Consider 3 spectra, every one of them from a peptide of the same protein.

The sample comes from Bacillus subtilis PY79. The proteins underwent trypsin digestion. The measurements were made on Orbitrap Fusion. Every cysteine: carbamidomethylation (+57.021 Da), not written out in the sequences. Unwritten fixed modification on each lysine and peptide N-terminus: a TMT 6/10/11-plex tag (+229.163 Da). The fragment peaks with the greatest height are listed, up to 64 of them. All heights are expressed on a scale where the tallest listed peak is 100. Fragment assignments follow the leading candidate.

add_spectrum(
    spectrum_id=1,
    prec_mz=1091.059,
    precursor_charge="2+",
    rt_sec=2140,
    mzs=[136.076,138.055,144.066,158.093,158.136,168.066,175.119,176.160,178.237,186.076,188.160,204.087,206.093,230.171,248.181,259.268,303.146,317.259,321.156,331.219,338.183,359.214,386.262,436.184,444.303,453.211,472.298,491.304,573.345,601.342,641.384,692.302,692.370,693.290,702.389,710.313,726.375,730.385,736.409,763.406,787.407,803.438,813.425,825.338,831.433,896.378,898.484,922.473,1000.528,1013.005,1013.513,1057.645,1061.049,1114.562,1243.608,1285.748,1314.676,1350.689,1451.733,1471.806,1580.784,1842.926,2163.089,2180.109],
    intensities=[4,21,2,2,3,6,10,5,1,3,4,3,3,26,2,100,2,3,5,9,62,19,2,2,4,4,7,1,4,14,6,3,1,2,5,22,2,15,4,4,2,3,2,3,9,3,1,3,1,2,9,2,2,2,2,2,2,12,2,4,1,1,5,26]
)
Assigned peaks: 175.119 -> y1+ +R, 338.183 -> y2+ +Y, 453.211 -> y3+ +D, 710.313 -> y5+ +QE, 825.338 -> y6+ +D, 896.378 -> y7+ +A, 1350.689 -> y9+ +PK, 1451.733 -> y10+ +T, 726.375 -> y10++, 1580.784 -> y11+ +E, 359.214 -> b1+ +E, 472.298 -> b2+ +L, 601.342 -> b3+ +E, 730.385 -> b4+ +E, 831.433 -> b5+ +T, 1285.748 -> b7+ +PK, 1471.806 -> b9+ +AD, 736.409 -> b9++, 922.473 -> b12++ +QED, 158.093 -> y1-NH3+, 321.156 -> y2-NH3+, 436.184 -> y3-NH3+, 692.302 -> y5-H2O+, 693.290 -> y5-NH3+, 813.425 -> b5-H2O+, 331.219 -> a1+, 444.303 -> a2+, 573.345 -> a3+, 702.389 -> a4+, 803.438 -> a5+, 641.384 -> PKAD internal, 898.484 -> PKADQE internal, 136.076 -> immonium Y, 230.171 -> whole tag
Match: ELEETPKADQEDYR
Probability correct: 0.99

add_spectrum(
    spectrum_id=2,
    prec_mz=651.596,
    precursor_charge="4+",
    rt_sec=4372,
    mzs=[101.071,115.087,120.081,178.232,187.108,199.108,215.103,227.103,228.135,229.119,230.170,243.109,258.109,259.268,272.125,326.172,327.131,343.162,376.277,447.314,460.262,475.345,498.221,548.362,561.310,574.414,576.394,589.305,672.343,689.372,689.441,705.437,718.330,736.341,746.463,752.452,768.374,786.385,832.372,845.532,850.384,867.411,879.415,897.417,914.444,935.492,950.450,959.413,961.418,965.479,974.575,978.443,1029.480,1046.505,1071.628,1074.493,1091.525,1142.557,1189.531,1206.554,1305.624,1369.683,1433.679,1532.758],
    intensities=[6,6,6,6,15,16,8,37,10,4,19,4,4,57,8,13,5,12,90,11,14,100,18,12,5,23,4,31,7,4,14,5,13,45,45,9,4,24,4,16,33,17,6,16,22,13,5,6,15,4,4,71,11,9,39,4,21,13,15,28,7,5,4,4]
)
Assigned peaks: 376.277 -> y1+ +K, 475.345 -> y2+ +V, 574.414 -> y3+ +V, 689.441 -> y4+ +D, 746.463 -> y5+ +G, 845.532 -> y6+ +V, 974.575 -> y7+ +E, 1071.628 -> y8+ +P, 460.262 -> b2+ +TE, 589.305 -> b3+ +E, 736.341 -> b4+ +M(+15.99), 850.384 -> b5+ +N, 978.443 -> b6+ +Q, 1091.525 -> b7+ +I, 1206.554 -> b8+ +D, 1305.624 -> b9+ +V, 1433.679 -> b10+ +Q, 1532.758 -> b11+ +V, 672.343 -> b4-CH4SO+, 718.330 -> b4-H2O+, 786.385 -> b5-CH4SO+, 832.372 -> b5-H2O+, 914.444 -> b6-CH4SO+, 961.418 -> b6-NH3+, 1074.493 -> b7-NH3+, 1142.557 -> b8-CH4SO+, 1189.531 -> b8-NH3+, 1369.683 -> b10-CH4SO+, 561.310 -> a3+, 950.450 -> a6+, 187.108 -> DV-CO internal, 199.108 -> PE-CO internal, 215.103 -> DV internal, 227.103 -> PE internal, 228.135 -> VQ internal, 229.119 -> ID internal, 243.109 -> NQ internal, 272.125 -> VGD internal, 326.172 -> VPE internal, 343.162 -> DVQ internal, 498.221 -> PEVGD internal, 101.071 -> immonium Q, 230.170 -> whole tag
Match: TEEM(+15.99)NQIDVQVPEVGDVVK
Probability correct: 0.99

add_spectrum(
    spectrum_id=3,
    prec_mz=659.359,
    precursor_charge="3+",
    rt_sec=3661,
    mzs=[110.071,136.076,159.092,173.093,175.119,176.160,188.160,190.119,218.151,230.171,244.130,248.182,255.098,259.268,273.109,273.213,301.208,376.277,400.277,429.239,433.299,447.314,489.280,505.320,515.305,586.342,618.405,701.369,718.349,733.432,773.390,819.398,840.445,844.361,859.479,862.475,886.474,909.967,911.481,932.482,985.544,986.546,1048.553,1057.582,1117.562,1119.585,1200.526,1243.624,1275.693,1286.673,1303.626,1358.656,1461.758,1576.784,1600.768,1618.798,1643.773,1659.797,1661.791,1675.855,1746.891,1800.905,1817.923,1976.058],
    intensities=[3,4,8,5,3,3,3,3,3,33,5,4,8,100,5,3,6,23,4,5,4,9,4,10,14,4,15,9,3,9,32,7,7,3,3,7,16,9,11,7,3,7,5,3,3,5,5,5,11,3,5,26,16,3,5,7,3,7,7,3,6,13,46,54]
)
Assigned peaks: 376.277 -> y1+ +K, 505.320 -> y2+ +E, 618.405 -> y3+ +L, 733.432 -> y4+ +D, 862.475 -> y5+ +E, 1048.553 -> y6+ +W, 1119.585 -> y7+ +A, 1275.693 -> y8+ +R, 1461.758 -> y10+ +AD, 1576.784 -> y11+ +D, 1675.855 -> y12+ +V, 301.208 -> b1+ +A, 400.277 -> b2+ +V, 515.305 -> b3+ +D, 586.342 -> b4+ +A, 701.369 -> b5+ +D, 429.239 -> b6++ +R, 1243.624 -> b9+ +AWE, 1358.656 -> b10+ +D, 840.445 -> b6-NH3+, 911.481 -> b7-NH3+, 273.213 -> a1+, 1976.058 -> parent+, 159.092 -> immonium W, 230.171 -> whole tag
Match: AVDADRAWEDLEK
Probability correct: 0.90

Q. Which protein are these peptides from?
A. Small ribosomal subunit protein bS1 homolog (ypfD, P38494).

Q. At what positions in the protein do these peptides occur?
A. TEEMNQIDVQVPEVGDVVK (2-20), AVDADRAWEDLEK (85-97), ELEETPKADQEDYR (343-356).

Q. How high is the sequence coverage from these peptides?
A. Out of 382 residues, 46; that is 12%.